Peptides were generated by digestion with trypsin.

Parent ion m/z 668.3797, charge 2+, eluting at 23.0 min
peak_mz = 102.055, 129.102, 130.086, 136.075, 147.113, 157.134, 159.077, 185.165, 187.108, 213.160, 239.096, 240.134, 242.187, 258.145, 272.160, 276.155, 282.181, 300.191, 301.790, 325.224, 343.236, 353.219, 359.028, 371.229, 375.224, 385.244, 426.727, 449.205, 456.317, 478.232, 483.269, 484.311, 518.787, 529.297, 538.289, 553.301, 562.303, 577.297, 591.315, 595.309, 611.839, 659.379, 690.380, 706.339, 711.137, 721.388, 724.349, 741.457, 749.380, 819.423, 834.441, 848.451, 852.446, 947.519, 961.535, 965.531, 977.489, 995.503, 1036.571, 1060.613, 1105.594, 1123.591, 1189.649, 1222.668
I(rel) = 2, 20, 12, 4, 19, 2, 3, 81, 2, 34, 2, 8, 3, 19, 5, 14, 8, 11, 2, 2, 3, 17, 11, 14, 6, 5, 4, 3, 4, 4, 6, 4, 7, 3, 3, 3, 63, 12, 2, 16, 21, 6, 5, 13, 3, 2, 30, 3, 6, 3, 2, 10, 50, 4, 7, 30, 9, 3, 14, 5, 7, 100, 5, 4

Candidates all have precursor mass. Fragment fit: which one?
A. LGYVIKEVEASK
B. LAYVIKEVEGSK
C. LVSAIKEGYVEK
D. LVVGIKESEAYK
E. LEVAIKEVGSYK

Option: C; peptide: LVSAIKEGYVEK. Matched b and y ions stand at 4 for A, 4 for B, 24 for C, 7 for D and 5 for E.

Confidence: 99%
Peak assignments: Imm-E 102.055, y1-H2O 129.102, y1-NH3 130.086, Imm-Y 136.075, y1 147.113, SA internal 159.077, a2 185.165, VS internal 187.108, b2 213.160, IK internal 242.187, y2-H2O 258.145, SAI internal 272.160, y2 276.155, b3-H2O 282.181, b3 300.191, a4 343.236, b4-H2O 353.219, b4 371.229, y3 375.224, y7 2+ 426.727, EGYV internal 449.205, a5 456.317, KEGY internal 478.232, y8 2+ 483.269, b5 484.311, y9 2+ 518.787, y4 538.289, y10-H2O 2+ 553.301, y10 2+ 562.303, y5-H2O 577.297, y5 595.309, y11 2+ 611.839, precursor-H2O 2+ 659.379, y6-H2O 706.339, y6 724.349, b7 741.457, y7-H2O 834.441, y7 852.446, y8-H2O 947.519, b9 961.535, y8 965.531, y9 1036.571, b10 1060.613, y10-H2O 1105.594, y10 1123.591, b11 1189.649, y11 1222.668